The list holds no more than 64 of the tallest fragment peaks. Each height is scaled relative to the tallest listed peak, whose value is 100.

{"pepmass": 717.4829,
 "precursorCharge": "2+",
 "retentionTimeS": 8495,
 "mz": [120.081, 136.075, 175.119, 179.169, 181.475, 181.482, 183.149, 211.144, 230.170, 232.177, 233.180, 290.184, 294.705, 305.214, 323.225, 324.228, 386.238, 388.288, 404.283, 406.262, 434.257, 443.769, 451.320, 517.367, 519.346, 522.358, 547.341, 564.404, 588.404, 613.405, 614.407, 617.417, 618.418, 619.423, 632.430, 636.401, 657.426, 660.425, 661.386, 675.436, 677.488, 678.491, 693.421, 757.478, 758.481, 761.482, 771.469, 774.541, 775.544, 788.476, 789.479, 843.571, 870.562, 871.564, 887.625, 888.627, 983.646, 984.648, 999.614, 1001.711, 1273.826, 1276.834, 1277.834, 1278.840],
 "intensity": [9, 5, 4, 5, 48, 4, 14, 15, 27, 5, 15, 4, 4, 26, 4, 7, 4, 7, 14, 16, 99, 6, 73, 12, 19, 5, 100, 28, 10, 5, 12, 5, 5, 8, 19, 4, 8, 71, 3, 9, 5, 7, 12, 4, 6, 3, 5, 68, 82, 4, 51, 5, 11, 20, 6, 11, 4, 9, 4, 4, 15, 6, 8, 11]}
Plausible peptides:
1) [TMTpro]-ELLPLIK[TMTpro]	80%
2) other	20%
Observed mass: 1432.951 Da
Interpreted peaks: 183.149 int(LP-CO); 211.144 int(LP); 305.214 tag ion; 324.228 int(LLP); 406.262 a1; 434.257 b1; 451.320 y1; 519.346 a2; 547.341 b2; 564.404 y2; 632.430 a3; 660.425 b3; 677.488 y3; 757.478 b4; 774.541 y4; 870.562 b5; 887.625 y5; 983.646 b6

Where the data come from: The study covers Homo sapiens and Mus musculus. Urea lysis, reduction and alkylation, methanol-chloroform precipitation, Lys-C/trypsin digestion, TMTpro 16-plex labelling, high-pH reverse-phase fractionation into 20 pooled fractions, LC-MS/MS on an Orbitrap Eclipse. Sample conditions: run type: fraction series; material: hippocampus; tmt channels: wild type and Crbn knockout mice (4 each); fraction: 4. The digesting enzyme was trypsin. Fragmentation was carried out by HCD, with Orbitrap Eclipse as the instrument.